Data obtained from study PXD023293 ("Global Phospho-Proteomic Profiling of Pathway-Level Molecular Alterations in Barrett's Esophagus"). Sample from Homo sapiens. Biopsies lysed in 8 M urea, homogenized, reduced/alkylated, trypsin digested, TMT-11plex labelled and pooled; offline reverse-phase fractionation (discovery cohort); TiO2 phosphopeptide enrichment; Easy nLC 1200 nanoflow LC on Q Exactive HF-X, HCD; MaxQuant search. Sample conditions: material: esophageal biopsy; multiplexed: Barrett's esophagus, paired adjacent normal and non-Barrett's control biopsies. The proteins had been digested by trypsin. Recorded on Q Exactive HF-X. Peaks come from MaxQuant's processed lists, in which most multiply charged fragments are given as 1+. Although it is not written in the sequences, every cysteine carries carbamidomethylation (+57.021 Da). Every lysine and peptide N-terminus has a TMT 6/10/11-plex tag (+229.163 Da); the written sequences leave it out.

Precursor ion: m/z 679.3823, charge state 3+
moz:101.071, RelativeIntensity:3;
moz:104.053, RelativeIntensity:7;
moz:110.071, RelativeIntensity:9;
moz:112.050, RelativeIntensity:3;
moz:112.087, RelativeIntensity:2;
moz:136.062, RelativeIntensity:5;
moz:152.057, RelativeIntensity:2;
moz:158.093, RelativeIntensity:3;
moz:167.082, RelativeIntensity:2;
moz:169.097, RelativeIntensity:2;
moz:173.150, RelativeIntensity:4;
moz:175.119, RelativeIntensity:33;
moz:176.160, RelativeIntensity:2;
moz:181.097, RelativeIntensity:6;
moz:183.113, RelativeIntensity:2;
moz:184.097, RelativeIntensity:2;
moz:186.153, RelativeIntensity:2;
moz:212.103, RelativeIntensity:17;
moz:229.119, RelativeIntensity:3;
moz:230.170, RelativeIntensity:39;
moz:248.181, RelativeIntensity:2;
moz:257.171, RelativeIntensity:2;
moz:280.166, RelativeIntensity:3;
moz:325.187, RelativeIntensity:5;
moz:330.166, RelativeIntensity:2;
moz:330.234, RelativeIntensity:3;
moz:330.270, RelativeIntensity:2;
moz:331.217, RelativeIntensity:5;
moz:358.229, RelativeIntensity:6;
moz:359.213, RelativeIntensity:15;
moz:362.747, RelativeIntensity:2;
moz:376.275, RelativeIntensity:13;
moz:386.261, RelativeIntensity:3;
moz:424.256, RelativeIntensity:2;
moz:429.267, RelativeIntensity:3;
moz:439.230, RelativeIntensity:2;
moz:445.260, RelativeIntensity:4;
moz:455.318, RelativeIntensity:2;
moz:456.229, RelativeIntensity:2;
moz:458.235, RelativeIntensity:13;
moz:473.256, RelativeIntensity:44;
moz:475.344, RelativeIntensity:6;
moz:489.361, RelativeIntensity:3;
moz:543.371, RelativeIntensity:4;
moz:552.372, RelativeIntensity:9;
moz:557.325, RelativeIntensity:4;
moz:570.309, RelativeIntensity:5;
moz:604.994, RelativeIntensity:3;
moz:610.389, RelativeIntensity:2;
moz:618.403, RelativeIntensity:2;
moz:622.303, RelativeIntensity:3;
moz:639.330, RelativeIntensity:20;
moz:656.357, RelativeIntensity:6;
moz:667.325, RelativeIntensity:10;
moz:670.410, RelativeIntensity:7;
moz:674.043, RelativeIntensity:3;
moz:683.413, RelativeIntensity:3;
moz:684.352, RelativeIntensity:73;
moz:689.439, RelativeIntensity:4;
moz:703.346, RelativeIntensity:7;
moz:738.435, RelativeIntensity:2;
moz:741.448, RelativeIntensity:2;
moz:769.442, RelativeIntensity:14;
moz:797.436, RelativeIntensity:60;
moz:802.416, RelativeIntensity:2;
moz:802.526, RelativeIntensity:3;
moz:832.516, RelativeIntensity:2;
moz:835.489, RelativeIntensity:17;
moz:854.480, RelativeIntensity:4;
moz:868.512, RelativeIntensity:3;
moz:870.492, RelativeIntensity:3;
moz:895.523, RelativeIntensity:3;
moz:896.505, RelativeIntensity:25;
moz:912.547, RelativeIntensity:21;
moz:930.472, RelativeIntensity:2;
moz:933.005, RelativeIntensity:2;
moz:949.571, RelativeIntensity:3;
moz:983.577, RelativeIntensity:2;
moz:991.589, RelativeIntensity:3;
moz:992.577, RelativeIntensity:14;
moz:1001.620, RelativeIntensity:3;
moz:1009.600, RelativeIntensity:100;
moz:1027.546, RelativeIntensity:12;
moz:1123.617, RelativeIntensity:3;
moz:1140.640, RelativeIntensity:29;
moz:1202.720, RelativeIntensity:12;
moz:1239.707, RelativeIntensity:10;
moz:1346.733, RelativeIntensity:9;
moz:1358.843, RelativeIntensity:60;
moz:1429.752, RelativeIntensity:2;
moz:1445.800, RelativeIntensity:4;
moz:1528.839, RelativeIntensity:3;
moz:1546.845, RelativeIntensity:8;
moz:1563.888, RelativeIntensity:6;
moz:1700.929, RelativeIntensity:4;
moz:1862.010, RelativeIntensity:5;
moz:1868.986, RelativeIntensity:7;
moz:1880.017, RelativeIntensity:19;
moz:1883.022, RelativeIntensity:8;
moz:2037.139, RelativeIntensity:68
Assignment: ENPNLVMPPKPADR, probability 99%
Share of listed intensity explained: 63%
From protein: Protein flightless-1 homolog (FLII, Q13045)
Protein's organism: Homo sapiens
Neutral mass: 2035.125 Da
Matched peaks: 104.053 -> immonium M, 112.087 -> immonium R-NH3, 158.093 -> y1-NH3, 169.097 -> int PA, 175.119 -> y1, 181.097 -> y3²⁺, 212.103 -> int NP, 230.170 -> whole tag, 325.187 -> int PNL, 331.217 -> a1, 359.213 -> b1, 424.256 -> int PNLV, 439.230 -> int NPNL, 445.260 -> a2, 455.318 -> int PK, 456.229 -> b2-NH3, 458.235 -> y4, 473.256 -> b2, 552.372 -> int PPK, 570.309 -> b3, 656.357 -> a4, 667.325 -> b4-NH3, 683.413 -> int MPPK, 684.352 -> b4, 738.435 -> int PKPAD, 769.442 -> a5, 797.436 -> b5, 835.489 -> int PPKPAD, 868.512 -> a6, 895.523 -> y6-NH3, 896.505 -> b6, 912.547 -> y6, 991.589 -> y7-H2O, 992.577 -> y7-NH3, 1009.600 -> y7, 1027.546 -> b7, 1123.617 -> y8-NH3, 1140.640 -> y8, 1239.707 -> y9, 1563.888 -> y12, 1862.010 -> b13